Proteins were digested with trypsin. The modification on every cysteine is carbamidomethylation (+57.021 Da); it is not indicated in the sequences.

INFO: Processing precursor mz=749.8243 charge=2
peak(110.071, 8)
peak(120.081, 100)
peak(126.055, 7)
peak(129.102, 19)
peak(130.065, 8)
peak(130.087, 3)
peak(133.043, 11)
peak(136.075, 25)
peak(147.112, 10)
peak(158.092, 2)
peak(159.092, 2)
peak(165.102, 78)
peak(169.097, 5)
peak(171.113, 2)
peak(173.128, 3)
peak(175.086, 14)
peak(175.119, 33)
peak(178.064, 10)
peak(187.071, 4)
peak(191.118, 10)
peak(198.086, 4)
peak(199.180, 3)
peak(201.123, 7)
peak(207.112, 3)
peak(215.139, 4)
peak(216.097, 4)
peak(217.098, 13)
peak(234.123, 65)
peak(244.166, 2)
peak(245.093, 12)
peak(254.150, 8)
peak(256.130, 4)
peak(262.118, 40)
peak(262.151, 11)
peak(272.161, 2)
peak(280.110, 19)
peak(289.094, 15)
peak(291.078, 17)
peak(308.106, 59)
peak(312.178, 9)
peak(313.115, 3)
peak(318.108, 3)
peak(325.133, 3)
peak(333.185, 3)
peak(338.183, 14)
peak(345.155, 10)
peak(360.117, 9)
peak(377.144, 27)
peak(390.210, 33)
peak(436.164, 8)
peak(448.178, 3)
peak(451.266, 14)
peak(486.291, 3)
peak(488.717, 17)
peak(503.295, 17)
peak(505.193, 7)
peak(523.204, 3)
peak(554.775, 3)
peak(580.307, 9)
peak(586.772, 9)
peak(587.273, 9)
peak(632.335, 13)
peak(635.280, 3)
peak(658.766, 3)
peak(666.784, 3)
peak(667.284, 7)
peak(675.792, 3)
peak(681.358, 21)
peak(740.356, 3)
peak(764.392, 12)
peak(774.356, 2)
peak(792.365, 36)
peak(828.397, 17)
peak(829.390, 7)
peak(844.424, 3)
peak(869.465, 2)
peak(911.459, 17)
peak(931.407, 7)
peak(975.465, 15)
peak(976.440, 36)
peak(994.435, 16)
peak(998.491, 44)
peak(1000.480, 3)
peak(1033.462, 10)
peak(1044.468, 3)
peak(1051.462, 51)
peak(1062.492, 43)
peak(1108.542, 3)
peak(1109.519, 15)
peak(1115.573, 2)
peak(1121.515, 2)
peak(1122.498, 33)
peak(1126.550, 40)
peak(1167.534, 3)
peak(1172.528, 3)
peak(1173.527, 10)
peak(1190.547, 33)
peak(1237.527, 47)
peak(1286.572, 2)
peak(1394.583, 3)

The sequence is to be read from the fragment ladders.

Precursor record: m/z 749.8243 | charge 2+ | neutral mass 1497.634 Da.

From the C-terminus, the y series, with water plus one proton (19.018) as its origin:
y1 175.119: +156.101 = R
y2 262.151: +87.032 = S
y3 333.185: +71.034 = A
y4 390.210: +57.025 = G
y5 503.295: +113.085 = L/I
y6 632.335: +129.040 = E
y7 792.365: +160.030 = C(+57.02)
y(n) 994.435: +202.070 = possibly A + M, or D + S (order not shown)
y(n) 1051.462: +57.027 = G
y(n) 1122.498: +71.036 = A
y(n) 1237.527: +115.029 = D
Spacing between the final y ion and MH+: 261.11 = possibly F + N (order not shown)

b series, N-terminal end first, starting from the mass of a proton (1.007):
b2 262.118: +261.111 = possibly F + N (order not shown)
b3 377.144: +115.026 = D
b4 448.178: +71.034 = A

Together the steps give [261.111]DAG[202.070]CELGASR, with each open stretch written as its mass. L stands for leucine or isoleucine, which have the same mass.

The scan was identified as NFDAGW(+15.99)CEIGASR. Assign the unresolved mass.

261.111 = NF (calculated 261.111)
202.070 = W(+15.99) (calculated 202.074)
Calculated mass 1497.631 Da; observed 1497.634 Da.

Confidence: good
Assignments:
m/z 120.081: F immonium
m/z 133.043: C(cam) immonium
m/z 158.092: y1-NH3
m/z 159.092: W immonium
m/z 171.113: IG internal
m/z 175.119: y1
m/z 187.071: DA internal
m/z 198.086: GAS-H2O internal
m/z 216.097: GAS internal
m/z 234.123: a2
m/z 245.093: b2-NH3
m/z 262.118: b2
m/z 262.151: y2
m/z 333.185: y3
m/z 360.117: b3-NH3
m/z 377.144: b3
m/z 390.210: y4
m/z 448.178: b4
m/z 488.717: y8-H2O++
m/z 503.295: y5
m/z 632.335: y6
m/z 774.356: y7-H2O
m/z 792.365: y7
m/z 994.435: y8
m/z 1051.462: y9
m/z 1122.498: y10
m/z 1237.527: y11